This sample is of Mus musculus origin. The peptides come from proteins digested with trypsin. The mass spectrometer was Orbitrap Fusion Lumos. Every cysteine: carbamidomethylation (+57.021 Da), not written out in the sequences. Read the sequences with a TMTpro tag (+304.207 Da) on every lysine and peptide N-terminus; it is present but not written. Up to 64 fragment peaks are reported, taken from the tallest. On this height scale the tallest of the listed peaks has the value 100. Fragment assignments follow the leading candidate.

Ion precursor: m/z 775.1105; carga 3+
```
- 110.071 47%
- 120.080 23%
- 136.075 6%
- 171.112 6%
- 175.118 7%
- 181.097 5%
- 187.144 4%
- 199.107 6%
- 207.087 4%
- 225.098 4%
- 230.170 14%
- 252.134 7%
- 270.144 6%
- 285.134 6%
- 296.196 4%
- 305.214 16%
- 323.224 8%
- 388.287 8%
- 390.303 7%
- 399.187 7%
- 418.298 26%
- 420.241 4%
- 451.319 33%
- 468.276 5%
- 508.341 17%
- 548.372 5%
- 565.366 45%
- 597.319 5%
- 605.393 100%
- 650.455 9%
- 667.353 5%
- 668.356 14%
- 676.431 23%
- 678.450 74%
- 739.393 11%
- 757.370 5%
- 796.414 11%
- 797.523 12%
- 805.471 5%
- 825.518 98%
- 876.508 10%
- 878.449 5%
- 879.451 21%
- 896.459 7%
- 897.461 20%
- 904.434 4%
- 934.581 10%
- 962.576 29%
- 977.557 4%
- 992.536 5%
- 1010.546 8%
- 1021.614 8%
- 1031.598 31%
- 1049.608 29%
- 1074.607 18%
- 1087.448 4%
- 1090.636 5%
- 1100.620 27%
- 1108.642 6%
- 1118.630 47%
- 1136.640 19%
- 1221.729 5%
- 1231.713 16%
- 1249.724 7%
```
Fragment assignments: {"y1 +K": 451.319, "y2 +G": 508.341, "y3 +P": 605.393, "y4 +A": 676.431, "y5 +E": 805.471, "y6 +A": 876.508, "y7 +T": 977.557, "y8 +P": 1074.607, "b1 +L": 418.298, "b2 +F": 565.366, "b3 +I": 678.450, "b4 +F": 825.518, "b5 +H": 962.576, "b6 +S": 1049.608, "b7 +S": 1136.640, "b8 +L": 1249.724, "b6-18": 1031.598, "b7-18": 1118.630, "b8-18": 1231.713, "a1": 390.303, "a3": 650.455, "a4": 797.523, "a5": 934.581, "a6": 1021.614, "a7": 1108.642, "a8": 1221.729, "int. PT-28": 171.112, "int. PT-18": 181.097, "int. PT": 199.107, "int. HS-18": 207.087, "int. HS": 225.098, "int. PTA-18": 252.134, "int. PTA": 270.144, "int. FH": 285.134, "int. PTAE": 399.187, "imm(H)": 110.071, "imm(F)": 120.080, "whole tag": 305.214}
Best hit: LFIFHSSLPTAEAPGK
Match confidence: very likely
Calculated mass: 2322.3233 Da
Matched intensity: 79%
Observed mass: 2322.310 Da